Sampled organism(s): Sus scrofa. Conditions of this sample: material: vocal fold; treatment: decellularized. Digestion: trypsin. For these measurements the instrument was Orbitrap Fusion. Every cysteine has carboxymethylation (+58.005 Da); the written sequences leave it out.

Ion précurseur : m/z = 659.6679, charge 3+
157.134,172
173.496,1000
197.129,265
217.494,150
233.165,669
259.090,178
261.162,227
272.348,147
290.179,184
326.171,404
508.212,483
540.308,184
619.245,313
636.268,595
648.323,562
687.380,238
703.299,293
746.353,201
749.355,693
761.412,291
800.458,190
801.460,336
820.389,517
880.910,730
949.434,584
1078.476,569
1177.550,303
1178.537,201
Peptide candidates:
1) IFPVETLVEEAIQCAEK	99%
PTMs: only the fixed ones
Elemental formula: C88H141N19O30S
Theoretical neutral mass: 1975.9812 Da
Share of listed intensity explained: 58%
Precursor neutral mass: 1975.982 Da
Explained peaks: 197.129 int. PV; 233.165 a2; 261.162 b2; 326.171 int. PVE; 508.212 y4; 540.308 int. PVETL; 619.245 y5-NH3; 636.268 y5; 687.380 b6; 749.355 y6; 800.458 b7; 820.389 y7; 949.434 y8; 1078.476 y9; 1177.550 y10